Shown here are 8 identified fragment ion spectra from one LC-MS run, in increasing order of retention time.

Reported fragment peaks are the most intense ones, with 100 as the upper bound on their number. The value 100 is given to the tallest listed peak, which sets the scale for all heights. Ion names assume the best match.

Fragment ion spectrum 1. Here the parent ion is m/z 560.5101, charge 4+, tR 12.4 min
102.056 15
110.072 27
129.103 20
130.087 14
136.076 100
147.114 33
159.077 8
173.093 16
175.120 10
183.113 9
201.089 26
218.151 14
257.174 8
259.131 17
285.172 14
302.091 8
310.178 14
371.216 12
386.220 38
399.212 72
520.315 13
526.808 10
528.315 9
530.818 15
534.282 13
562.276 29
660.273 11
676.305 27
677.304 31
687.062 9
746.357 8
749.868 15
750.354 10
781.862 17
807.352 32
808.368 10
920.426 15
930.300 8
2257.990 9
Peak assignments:
y1	147.114
y2	310.178
y4	520.315
y13(2+)	781.862
b3	285.172
b4	399.212
b5	562.276
b6	677.304
y1-H2O	129.103
y1-NH3	130.087
y13-CH4SO(2+)	749.868
b6-NH3	660.273
a3	257.174
a4	371.216
a5	534.282
internal AE-CO	173.093
internal AE	201.089
imm. E	102.056
imm. H	110.072
imm. Y	136.076
Peptide matches: {"RGANYDAEEM[+15.9949]AHDDKPLYK": 0.90}
PTMs: oxidation on M10
Share of listed intensity explained: 65%
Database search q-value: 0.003
Precursor neutral mass: 2238.011 Da

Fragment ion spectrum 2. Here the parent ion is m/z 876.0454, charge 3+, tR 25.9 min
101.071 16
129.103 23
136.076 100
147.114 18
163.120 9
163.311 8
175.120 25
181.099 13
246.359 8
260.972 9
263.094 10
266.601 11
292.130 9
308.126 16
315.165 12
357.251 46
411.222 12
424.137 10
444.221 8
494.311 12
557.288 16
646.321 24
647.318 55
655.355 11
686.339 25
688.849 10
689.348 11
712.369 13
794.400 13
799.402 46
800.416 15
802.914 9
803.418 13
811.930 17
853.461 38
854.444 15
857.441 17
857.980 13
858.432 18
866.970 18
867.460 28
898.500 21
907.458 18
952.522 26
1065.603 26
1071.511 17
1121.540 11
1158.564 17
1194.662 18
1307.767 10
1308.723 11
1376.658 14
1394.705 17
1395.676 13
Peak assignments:
y1	147.114
y3	411.222
y5	655.355
y6	712.369
y7	799.402
y10	1071.511
y11	1158.564
b3	308.126
y1-H2O	129.103
imm. Q	101.071
imm. Y	136.076
Peptide matches: {"SGYQSNNSHGDAYSSGSQSGPFTYK": 0.90}
PTMs: none
Share of listed intensity explained: 28%
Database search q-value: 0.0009
Precursor neutral mass: 2625.114 Da

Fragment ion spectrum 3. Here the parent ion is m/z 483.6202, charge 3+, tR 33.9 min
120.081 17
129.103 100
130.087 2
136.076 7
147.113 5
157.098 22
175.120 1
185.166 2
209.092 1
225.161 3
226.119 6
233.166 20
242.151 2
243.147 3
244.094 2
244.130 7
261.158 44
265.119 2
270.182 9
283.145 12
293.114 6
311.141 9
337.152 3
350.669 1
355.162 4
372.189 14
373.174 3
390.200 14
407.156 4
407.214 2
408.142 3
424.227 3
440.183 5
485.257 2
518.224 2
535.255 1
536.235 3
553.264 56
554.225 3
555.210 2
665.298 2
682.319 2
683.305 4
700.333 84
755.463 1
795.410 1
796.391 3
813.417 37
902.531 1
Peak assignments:
y1	147.113
y7	755.463
y8	902.531
y1-H2O	129.103
y1-NH3	130.087
imm. F	120.081
Peptide matches: {"KTFGLFANVRPAK": 0.90}
PTMs: none
Share of listed intensity explained: 23%
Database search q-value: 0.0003
Precursor neutral mass: 1447.839 Da

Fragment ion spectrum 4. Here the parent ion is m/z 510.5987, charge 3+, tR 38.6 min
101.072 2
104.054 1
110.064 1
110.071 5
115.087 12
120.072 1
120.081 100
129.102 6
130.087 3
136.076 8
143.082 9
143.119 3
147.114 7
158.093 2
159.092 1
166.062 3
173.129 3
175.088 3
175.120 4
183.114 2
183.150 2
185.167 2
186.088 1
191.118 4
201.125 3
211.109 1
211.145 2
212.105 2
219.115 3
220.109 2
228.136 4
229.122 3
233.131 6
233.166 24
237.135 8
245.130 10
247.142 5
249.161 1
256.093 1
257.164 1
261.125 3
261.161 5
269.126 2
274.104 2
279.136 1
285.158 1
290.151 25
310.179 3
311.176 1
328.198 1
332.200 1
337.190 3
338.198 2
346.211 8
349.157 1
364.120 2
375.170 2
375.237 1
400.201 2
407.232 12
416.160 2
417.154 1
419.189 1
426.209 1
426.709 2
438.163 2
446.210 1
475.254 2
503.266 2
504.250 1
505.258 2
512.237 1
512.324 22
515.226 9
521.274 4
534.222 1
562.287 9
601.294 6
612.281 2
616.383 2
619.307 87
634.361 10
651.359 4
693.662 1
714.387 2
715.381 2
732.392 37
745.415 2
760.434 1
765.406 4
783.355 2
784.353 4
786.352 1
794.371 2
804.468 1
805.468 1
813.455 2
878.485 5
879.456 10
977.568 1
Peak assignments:
y1	147.114
y2	310.179
y3	407.232
y4	521.274
y5	634.361
y7	804.468
b2	237.135
b3	400.201
b4	515.226
b5	612.281
b7	783.355
b9(2+)	505.258
b10(2+)	562.287
y1-H2O	129.102
y1-NH3	130.087
y4-H2O	503.266
y4-NH3	504.250
b2-H2O(2+)	110.064
imm. H	110.071
imm. Y	136.076
Peptide matches: {"VHYDPNGILNPYK": 0.99}
PTMs: none
Share of listed intensity explained: 16%
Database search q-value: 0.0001
Precursor neutral mass: 1528.774 Da

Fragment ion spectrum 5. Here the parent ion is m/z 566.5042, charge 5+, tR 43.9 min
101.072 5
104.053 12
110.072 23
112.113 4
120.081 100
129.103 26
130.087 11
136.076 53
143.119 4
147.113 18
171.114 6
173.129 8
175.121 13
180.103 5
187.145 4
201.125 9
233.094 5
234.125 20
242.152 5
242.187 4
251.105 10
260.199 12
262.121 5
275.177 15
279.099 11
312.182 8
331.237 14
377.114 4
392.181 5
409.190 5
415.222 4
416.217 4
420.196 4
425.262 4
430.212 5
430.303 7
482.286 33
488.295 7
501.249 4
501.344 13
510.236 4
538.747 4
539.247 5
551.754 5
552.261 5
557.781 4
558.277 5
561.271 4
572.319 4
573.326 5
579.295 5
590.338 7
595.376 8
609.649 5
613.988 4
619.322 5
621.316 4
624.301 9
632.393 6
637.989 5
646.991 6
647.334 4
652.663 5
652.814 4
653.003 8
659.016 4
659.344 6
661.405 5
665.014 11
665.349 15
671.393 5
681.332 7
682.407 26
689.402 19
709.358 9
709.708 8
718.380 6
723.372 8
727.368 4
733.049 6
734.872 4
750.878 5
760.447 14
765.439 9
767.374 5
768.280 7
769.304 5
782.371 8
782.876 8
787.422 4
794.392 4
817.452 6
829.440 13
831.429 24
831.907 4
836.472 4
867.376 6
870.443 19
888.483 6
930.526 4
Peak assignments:
y1	147.113
y2	260.199
y3	331.237
y4	430.303
y5	501.344
y8	760.447
y16(2+)	787.422
y20(3+)	665.014
b2	242.187
b5	590.338
b6	689.402
b7	836.472
b18(3+)	652.663
b20(3+)	709.358
b21(3+)	733.049
y1-H2O	129.103
y1-NH3	130.087
b5-H2O	572.319
b6-H2O	671.393
a6	661.405
internal IGA	242.152
imm. Q	101.072
imm. M	104.053
imm. H	110.072
imm. F	120.081
b18(3+)+i	653.003
y20(3+)+i	665.349
Peptide matches: {"KINFSVFPGHQGGPHNHTIGAMAVALK": 0.99}
PTMs: none
Share of listed intensity explained: 39%
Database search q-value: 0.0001
Precursor neutral mass: 2827.485 Da
Likely co-fragmented peptide: YDLM[+15.9949]NDVM[+15.9949]SLGIHR, charge 3, m/z 565.93; its peaks: y1 175.121, b2 279.099, y2 312.182, b3 392.181, y3 425.262, y4 482.286, y5 595.376, y6 682.407, y7 829.440

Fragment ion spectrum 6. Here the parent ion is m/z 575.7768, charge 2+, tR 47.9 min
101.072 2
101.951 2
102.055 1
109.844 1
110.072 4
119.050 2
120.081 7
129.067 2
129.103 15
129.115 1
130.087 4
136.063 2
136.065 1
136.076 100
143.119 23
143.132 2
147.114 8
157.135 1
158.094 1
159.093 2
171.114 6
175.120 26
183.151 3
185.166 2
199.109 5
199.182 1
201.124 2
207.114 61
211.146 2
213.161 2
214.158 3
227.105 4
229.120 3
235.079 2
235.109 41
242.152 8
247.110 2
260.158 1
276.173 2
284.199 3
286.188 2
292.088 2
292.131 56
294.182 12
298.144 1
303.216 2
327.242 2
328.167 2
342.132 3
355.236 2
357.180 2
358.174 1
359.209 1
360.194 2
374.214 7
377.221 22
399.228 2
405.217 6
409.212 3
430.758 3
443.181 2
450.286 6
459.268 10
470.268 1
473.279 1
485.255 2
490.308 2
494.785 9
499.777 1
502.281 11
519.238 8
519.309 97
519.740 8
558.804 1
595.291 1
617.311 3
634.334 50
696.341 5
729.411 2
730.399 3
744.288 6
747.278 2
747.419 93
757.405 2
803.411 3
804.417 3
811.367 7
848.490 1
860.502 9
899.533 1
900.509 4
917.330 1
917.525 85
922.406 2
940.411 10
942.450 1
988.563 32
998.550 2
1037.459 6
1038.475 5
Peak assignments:
y1	147.114
y2	294.182
y3	409.212
y4	595.291
y5	696.341
y6	811.367
y7	940.411
y8	1037.459
y8(2+)	519.238
b2	211.146
y1-H2O	129.103
y1-NH3	130.087
y2-H2O	276.173
y7-H2O	922.406
a2	183.151
imm. E	102.055
imm. F	120.081
imm. W	159.093
y8(2+)+i	519.740
Peptide matches: {"IPEDTWDFK": 0.90}
PTMs: none
Share of listed intensity explained: 11%
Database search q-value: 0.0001
Precursor neutral mass: 1149.539 Da

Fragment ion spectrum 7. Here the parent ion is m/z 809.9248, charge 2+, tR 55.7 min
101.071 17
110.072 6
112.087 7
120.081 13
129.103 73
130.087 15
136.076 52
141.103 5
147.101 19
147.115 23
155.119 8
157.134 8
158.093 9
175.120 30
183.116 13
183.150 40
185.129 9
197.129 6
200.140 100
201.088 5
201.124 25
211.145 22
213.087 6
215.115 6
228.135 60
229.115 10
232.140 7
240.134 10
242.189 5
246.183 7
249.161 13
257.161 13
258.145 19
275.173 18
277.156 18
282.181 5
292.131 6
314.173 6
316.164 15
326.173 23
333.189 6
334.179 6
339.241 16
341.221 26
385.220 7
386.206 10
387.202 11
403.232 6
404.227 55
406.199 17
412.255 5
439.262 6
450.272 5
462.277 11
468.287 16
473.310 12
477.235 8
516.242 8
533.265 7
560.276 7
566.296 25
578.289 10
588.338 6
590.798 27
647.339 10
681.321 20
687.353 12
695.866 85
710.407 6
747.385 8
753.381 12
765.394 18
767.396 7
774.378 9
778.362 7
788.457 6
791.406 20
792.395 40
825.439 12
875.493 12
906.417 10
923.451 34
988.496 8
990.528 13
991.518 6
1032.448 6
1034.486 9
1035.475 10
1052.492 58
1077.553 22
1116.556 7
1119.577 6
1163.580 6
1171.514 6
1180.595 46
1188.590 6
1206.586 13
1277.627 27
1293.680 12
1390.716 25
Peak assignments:
y1	147.115
y2	275.173
y3	403.232
y4	566.296
y5	681.321
y7	923.451
y8	1052.492
y9	1180.595
y9(2+)	590.798
y10	1293.680
y10(2+)	647.339
y11	1390.716
y11(2+)	695.866
y12(2+)	753.381
b2	229.115
b3	326.173
b4	439.262
y1-H2O	129.103
y1-NH3	130.087
y2-H2O	257.161
y2-NH3	258.145
y3-H2O	385.220
y3-NH3	386.206
y7-NH3	906.417
y8-H2O	1034.486
y8-NH3	1035.475
y11-NH3(2+)	687.353
a2	201.124
internal PLK	339.241
internal PLKE	468.287
internal PLKELE	710.407
imm. Q	101.071
imm. Y	136.076
Peptide matches: {"IDPLKELEDYQQK": 0.98}
PTMs: none
Share of listed intensity explained: 45%
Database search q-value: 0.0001
Precursor neutral mass: 1617.835 Da

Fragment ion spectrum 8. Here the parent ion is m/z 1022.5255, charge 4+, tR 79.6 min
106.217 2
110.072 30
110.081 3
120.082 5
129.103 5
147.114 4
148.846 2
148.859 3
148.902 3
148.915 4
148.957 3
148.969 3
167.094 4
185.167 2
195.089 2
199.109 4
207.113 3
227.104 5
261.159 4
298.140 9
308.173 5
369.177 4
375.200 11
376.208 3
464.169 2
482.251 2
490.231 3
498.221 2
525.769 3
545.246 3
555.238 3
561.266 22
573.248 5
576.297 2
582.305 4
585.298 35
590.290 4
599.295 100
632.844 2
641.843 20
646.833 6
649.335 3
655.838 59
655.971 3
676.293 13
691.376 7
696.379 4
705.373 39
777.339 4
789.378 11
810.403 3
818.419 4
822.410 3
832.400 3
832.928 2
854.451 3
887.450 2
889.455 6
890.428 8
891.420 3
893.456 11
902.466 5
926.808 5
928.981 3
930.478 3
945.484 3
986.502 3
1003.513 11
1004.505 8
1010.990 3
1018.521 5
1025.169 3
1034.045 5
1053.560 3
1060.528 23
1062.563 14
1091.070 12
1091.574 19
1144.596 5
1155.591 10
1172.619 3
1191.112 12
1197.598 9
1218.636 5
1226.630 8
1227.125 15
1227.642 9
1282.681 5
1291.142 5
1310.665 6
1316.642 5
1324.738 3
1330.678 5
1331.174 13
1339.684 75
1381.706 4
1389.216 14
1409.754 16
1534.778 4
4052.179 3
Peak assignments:
y1	147.114
y2	261.159
y3	375.200
y4	490.231
y5	561.266
y6	676.293
y7	789.378
y8	902.466
y10	1144.596
y12	1316.642
y17(2+)	928.981
y19(2+)	1034.045
y20(2+)	1062.563
y21(2+)	1091.070
y22(2+)	1155.591
y23(2+)	1191.112
y24(2+)	1226.630
y25(2+)	1291.142
y26(2+)	1339.684
y26(3+)	893.456
y27(2+)	1389.216
b6	573.248
b8	777.339
b9	890.428
b10	1003.513
b11	1060.528
b12	1197.598
b12(2+)	599.295
b13	1310.665
b13(2+)	655.838
b14	1409.754
b14(2+)	705.373
b16(2+)	818.419
b18(2+)	889.455
b21(2+)	1010.990
y1-H2O	129.103
y20-H2O(2+)	1053.560
y26-H2O(2+)	1330.678
y26-NH3(2+)	1331.174
b6-H2O	555.238
b12-H2O(2+)	590.290
b13-H2O(2+)	646.833
b14-H2O(2+)	696.379
a2	207.113
a13	1282.681
internal HG-CO	167.094
internal HG	195.089
internal PE-CO	199.109
internal PE	227.104
internal PEA	298.140
internal IGH	308.173
internal PEAA	369.177
internal PEAAE	498.221
imm. H	110.072
imm. F	120.082
y21(2+)+i	1091.574
y24(2+)+i	1227.125
Peptide matches: {"FSGGSHGFLIGHIVPEAAEGGPIGLVRDGDEIIIDADNNK": 0.99}
PTMs: none
Share of listed intensity explained: 78%
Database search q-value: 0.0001
Precursor neutral mass: 4086.073 Da

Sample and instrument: Sampled organism(s): Saccharomyces cerevisiae. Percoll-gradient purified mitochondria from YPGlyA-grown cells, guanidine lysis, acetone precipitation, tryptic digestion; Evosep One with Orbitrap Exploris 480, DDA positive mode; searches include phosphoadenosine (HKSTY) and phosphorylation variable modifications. Proteins were subjected to digestion with trypsin. Fragmentation = HCD.